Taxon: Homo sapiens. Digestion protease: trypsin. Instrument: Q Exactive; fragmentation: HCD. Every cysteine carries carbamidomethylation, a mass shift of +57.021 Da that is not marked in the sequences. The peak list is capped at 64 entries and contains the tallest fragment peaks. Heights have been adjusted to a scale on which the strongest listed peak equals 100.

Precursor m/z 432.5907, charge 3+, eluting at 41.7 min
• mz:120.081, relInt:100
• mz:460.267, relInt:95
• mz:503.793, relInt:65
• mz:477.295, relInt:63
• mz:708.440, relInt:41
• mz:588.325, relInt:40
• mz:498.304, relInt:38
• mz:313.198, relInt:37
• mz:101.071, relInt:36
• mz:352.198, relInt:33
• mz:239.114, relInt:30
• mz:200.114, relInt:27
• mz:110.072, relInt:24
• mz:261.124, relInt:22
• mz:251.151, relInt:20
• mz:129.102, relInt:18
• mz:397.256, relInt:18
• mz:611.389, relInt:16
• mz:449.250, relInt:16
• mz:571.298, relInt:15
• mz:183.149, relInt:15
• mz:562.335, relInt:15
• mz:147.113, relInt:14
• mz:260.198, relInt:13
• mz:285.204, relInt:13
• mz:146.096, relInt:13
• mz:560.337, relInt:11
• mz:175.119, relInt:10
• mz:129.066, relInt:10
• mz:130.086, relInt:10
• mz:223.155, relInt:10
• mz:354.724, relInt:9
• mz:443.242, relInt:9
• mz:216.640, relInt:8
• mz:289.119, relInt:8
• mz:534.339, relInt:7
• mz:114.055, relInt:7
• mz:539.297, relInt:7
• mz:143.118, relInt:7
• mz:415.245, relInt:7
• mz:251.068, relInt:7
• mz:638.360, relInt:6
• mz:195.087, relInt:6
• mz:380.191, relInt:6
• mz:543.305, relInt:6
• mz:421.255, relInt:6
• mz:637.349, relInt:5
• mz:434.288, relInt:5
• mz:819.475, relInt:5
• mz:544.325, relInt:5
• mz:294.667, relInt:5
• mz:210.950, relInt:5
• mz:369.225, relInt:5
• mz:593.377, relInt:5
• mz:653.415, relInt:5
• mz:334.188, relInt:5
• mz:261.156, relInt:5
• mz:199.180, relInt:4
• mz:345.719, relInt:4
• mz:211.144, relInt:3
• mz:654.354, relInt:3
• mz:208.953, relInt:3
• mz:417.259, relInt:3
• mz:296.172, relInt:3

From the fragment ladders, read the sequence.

Precursor m/z = 432.5907, charge = 3+, neutral mass = 1294.750 Da.

y series, reading in from the C-terminus, initial value water plus a proton (19.018):
y1 147.113: +128.095 = K
y2 260.198: +113.085 = L/I
y3 397.256: +137.058 = H
y4 498.304: +101.048 = T
y5 611.389: +113.085 = L/I
y6 708.440: +97.051 = P
Spacing between the final y ion and MH+: 587.32 = a stretch of undetermined residues

For the b series, read from the N-terminus and start from a proton (1.007):
b(n) 200.114: +199.107 = a gap (could be A + Q, in either order)
b(n) 313.198: +113.084 = L/I
b(n) 460.267: +147.069 = F
b(n) 588.325: +128.058 = Q

That gives [199.107 Da]LFQPLTHLK; these steps do not settle the rest. Any L could be I.

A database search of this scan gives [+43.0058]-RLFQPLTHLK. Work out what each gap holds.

199.107: [+43.0058]-R, 199.107 by calculation
Its calculated mass is 1294.751 Da, and the precursor gives 1294.750.

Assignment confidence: probable
Peak identities: Imm-F at 120.081, b(3) at 460.267, y(6) at 708.440, b(4) at 588.325, y(4) at 498.304, b(2) at 313.198, Imm-Q at 101.071, internal LTH at 352.198, internal TH at 239.114, b(1) at 200.114, Imm-H at 110.072, internal HL at 251.151, y(1)-H2O at 129.102, y(3) at 397.256, y(5) at 611.389, internal PLTH at 449.250, b(4)-NH3 at 571.298, internal PL-CO at 183.149, internal PLTHL at 562.335, y(1) at 147.113, y(2) at 260.198, a(2) at 285.204, y(1)-NH3 at 130.086, internal HL-CO at 223.155, y(6)(2+) at 354.724, b(3)-NH3 at 443.242, y(7)-NH3 at 819.475, b(4)(2+) at 294.667, y(5)-H2O at 593.377, b(5)-H2O(2+) at 334.188, y(6)-H2O(2+) at 345.719, internal PL at 211.144, b(2)-NH3 at 296.172